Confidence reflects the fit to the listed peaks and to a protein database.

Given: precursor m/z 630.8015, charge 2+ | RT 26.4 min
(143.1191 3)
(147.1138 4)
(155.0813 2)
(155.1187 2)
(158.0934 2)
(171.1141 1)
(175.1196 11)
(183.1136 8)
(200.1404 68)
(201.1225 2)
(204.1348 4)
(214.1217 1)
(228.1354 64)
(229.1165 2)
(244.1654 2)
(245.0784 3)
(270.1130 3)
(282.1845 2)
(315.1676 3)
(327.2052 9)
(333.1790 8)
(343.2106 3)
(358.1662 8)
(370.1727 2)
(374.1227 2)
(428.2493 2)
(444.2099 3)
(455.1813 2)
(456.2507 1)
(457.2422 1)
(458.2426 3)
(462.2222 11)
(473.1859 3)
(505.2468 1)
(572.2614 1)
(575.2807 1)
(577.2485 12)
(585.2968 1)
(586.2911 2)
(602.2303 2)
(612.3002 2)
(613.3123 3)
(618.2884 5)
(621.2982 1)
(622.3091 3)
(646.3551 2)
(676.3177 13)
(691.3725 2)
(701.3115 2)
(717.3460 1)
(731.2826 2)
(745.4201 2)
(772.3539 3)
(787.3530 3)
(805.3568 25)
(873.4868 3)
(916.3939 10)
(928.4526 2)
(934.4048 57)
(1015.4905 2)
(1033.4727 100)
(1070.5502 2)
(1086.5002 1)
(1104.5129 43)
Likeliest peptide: (cam)-VAVEEVDEEGK, probability 80%
Neutral mass: 1259.588 Da
Marked peaks: 147.1138 -> y1; 204.1348 -> y2; 333.1790 -> y3; 462.2222 -> y4; 577.2485 -> y5; 676.3177 -> y6; 805.3568 -> y7; 934.4048 -> y8; 1033.4727 -> y9; 1104.5129 -> y10; 228.1354 -> b2; 327.2052 -> b3; 456.2507 -> b4; 585.2968 -> b5; 315.1676 -> y3-H2O; 444.2099 -> y4-H2O; 787.3530 -> y7-H2O; 916.3939 -> y8-H2O; 1086.5002 -> y10-H2O; 200.1404 -> a2; 428.2493 -> a4; 143.1191 -> int. AV-CO; 171.1141 -> int. AV; 245.0784 -> int. DE; 374.1227 -> int. DEE

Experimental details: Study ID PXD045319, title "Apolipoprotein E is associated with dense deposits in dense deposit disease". Taxon: Homo sapiens. Sample conditions: material: laser-microdissected glomeruli (FFPE kidney biopsy); clinical group: dense deposit disease. Enzyme used for proteolysis: trypsin.